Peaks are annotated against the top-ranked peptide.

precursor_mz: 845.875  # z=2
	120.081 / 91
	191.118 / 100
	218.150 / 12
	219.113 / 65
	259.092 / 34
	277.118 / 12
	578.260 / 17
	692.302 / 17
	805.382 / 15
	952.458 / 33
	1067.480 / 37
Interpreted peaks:
* 218.150 = y2
* 578.260 = y5
* 692.302 = y6
* 805.382 = y7
* 952.458 = y8
* 1067.480 = y9
* 219.113 = b2
* 191.118 = a2
* 259.092 = internal EE
* 277.118 = internal FE
* 120.081 = imm. F
First choice: AFEEFDFLNNMDAK
Match confidence: 0.99
Also possible: none
Modifications: none; Matched intensity: 100%; Bond coverage: 7 of 13; Protein match: Striatin N-terminal domain-containing protein (cash-1, A0A486WY88); Residues whose order the peaks leave open: A1-F2, E3-F5, N10-D12, A13-K14

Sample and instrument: organism=Caenorhabditis elegans. The sample: material: whole animals, neuronal proteins labelled by TurboID; genotype: pkc-1(nj3) loss of function; pan-neuronal TurboID; time: young adult; extract: streptavidin-enriched proteins, total peptides. The protease here was trypsin. MS2 spectra: HCD, acquired on Q Exactive HF.